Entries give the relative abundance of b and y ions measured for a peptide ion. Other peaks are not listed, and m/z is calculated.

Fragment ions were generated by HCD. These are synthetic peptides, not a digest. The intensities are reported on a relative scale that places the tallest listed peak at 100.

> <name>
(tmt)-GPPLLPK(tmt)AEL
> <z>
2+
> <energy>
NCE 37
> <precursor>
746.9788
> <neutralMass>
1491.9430
MZ | int (%) | Ion
287.192 | 50 | b1
384.244 | 13 | b2
481.297 | 1 | b3
555.360 | 3 | y8(2+)
581.392 | 25 | b7(2+)
594.381 | 39 | b4
603.887 | 31 | y9(2+)
616.910 | 16 | b8(2+)
681.431 | 32 | b9(2+)
689.440 | 4 | y4
707.465 | 56 | b5
786.492 | 100 | y5
899.576 | 19 | y6
1012.660 | 3 | y7
1109.713 | 11 | y8
1206.766 | 20 | y9

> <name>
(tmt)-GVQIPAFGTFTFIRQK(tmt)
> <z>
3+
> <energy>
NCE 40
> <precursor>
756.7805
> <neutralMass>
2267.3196
MZ | int (%) | Ion
287.192 | 22 | b1
330.721 | 1 | y3(2+)
376.276 | 24 | y1
386.260 | 34 | b2
387.263 | 6 | y4(2+)
460.798 | 1 | y5(2+)
504.334 | 15 | y2
511.321 | 2 | y6(2+)
514.319 | 100 | b3
584.856 | 2 | y7(2+)
627.403 | 54 | b4
635.379 | 2 | y8(2+)
660.435 | 4 | y3
663.890 | 3 | y9(2+)
724.456 | 3 | b5
737.424 | 5 | y10(2+)
772.943 | 4 | y11(2+)
795.493 | 17 | b6
821.469 | 37 | y12(2+)
878.011 | 4 | y13(2+)
883.004 | 2 | b14(2+)
920.588 | 5 | y5
942.041 | 1 | y14(2+)
942.561 | 6 | b7
999.582 | 5 | b8
1021.636 | 6 | y6
1100.630 | 3 | b9
1168.704 | 6 | y7
1247.699 | 1 | b10
1269.752 | 3 | y8
1326.773 | 10 | y9
1473.842 | 4 | y10
1544.879 | 3 | y11
1641.931 | 23 | y12
1755.016 | 2 | y13

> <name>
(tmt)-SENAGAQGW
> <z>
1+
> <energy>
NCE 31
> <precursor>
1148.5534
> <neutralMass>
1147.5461
MZ | int (%) | Ion
205.097 | 2 | y1
262.119 | 1 | y2
317.202 | 18 | b1
390.177 | 3 | y3
446.245 | 41 | b2
560.288 | 70 | b3
589.273 | 1 | y6
631.325 | 63 | b4
688.346 | 87 | b5
703.316 | 1 | y7
759.383 | 100 | b6
887.442 | 95 | b7
944.464 | 41 | b8

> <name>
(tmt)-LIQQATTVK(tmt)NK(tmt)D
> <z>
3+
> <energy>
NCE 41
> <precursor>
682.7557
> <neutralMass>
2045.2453
MZ | int (%) | Ion
343.254 | 100 | b1
456.338 | 63 | b2
481.805 | 9 | y4(2+)
491.303 | 21 | y2
531.340 | 7 | y5(2+)
581.863 | 9 | y6(2+)
584.397 | 52 | b3
605.346 | 39 | y3
632.387 | 11 | y7(2+)
667.906 | 13 | y8(2+)
712.456 | 39 | b4
721.461 | 11 | b9(2+)
731.935 | 17 | y9(2+)
778.482 | 12 | b10(2+)
783.493 | 27 | b5
795.964 | 21 | y10(2+)
852.506 | 24 | y11(2+)
884.540 | 19 | b6
962.604 | 27 | y4
985.588 | 14 | b7
1061.672 | 12 | y5
1084.656 | 11 | b8
1162.720 | 13 | y6
1263.767 | 16 | y7
1334.804 | 14 | y8
1462.863 | 6 | y9

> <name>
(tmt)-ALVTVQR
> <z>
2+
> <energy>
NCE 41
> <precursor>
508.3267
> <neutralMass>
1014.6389
MZ | int (%) | Ion
175.119 | 100 | y1
301.207 | 28 | b1
303.178 | 6 | y2
402.246 | 5 | y3
414.291 | 41 | b2
503.294 | 8 | y4
513.360 | 46 | b3
602.362 | 8 | y5
614.407 | 56 | b4
715.446 | 13 | y6

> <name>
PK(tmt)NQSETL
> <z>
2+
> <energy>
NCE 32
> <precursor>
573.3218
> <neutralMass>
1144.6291
MZ | int (%) | Ion
132.102 | 26 | y1
233.150 | 100 | y2
349.213 | 92 | b4(2+)
392.729 | 71 | b5(2+)
455.318 | 60 | b2
457.251 | 92 | b6(2+)
507.775 | 88 | b7(2+)
569.361 | 37 | b3
697.419 | 68 | b4
784.451 | 39 | b5
913.494 | 46 | b6

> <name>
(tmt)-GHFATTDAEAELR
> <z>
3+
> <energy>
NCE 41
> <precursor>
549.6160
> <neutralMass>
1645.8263
MZ | int (%) | Ion
175.119 | 42 | y1
212.629 | 11 | b2(2+)
286.163 | 22 | b3(2+)
287.192 | 10 | b1
288.203 | 26 | y2
321.682 | 11 | b4(2+)
372.206 | 2 | b5(2+)
417.246 | 3 | y3
424.251 | 100 | b2
480.243 | 5 | b7(2+)
488.283 | 13 | y4
515.761 | 1 | b8(2+)
571.319 | 14 | b3
617.325 | 10 | y5
642.356 | 8 | b4
688.362 | 22 | y6
803.389 | 14 | y7
904.437 | 6 | y8
1005.485 | 5 | y9
1076.522 | 2 | y10

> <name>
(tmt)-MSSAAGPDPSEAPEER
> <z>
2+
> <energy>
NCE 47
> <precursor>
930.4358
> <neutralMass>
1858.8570
MZ | int (%) | Ion
175.119 | 100 | y1
304.162 | 76 | y2
361.211 | 60 | b1
433.204 | 3 | y3
448.243 | 52 | b2
530.257 | 31 | y4
535.275 | 78 | b3
601.294 | 56 | y5
606.312 | 65 | b4
677.349 | 36 | b5
730.337 | 5 | y6
734.370 | 27 | b6
817.369 | 4 | y7
914.421 | 81 | y8
946.450 | 21 | b8

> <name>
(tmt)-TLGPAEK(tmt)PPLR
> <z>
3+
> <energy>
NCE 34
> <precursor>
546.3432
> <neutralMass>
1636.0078
MZ | int (%) | Ion
175.119 | 65 | y1
331.218 | 16 | b1
385.256 | 2 | y3
420.287 | 38 | y5(2+)
444.302 | 11 | b2
482.309 | 28 | y4
484.808 | 3 | y6(2+)
501.323 | 18 | b3
520.327 | 2 | y7(2+)
568.853 | 14 | y8(2+)
578.361 | 100 | b7(2+)
597.364 | 23 | y9(2+)
598.376 | 2 | b4
626.887 | 6 | b8(2+)
653.906 | 20 | y10(2+)
669.413 | 5 | b5
731.955 | 31 | b10(2+)
798.456 | 10 | b6
839.566 | 1 | y5
968.609 | 1 | y6
1039.646 | 1 | y7
1136.699 | 2 | y8
1193.720 | 1 | y9

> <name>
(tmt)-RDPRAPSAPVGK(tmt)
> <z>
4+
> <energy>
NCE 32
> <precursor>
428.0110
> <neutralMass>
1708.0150
MZ | int (%) | Ion
251.153 | 10 | b2(2+)
315.213 | 11 | y4(2+)
337.196 | 5 | b7(3+)
360.875 | 17 | b8(3+)
376.276 | 8 | y1
386.271 | 1 | b1
393.226 | 17 | b9(3+)
426.249 | 2 | b10(3+)
433.297 | 100 | y2
501.298 | 35 | b2
505.291 | 7 | b7(2+)
532.366 | 28 | y3
540.809 | 88 | b8(2+)
604.869 | 5 | y10(2+)
629.418 | 6 | y4
638.870 | 1 | b10(2+)

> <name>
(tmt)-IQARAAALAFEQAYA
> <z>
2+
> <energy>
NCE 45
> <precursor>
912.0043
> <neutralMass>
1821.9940
MZ | int (%) | Ion
253.118 | 33 | y2
343.254 | 74 | b1
456.285 | 56 | b7(2+)
471.313 | 74 | b2
512.827 | 100 | b8(2+)
542.350 | 32 | b3
548.345 | 83 | b9(2+)
621.880 | 45 | b10(2+)
686.401 | 33 | b11(2+)
698.451 | 18 | b4
769.488 | 10 | b5
840.525 | 16 | b6
911.562 | 25 | b7
1024.646 | 32 | b8
1095.684 | 26 | b9
1371.795 | 12 | b11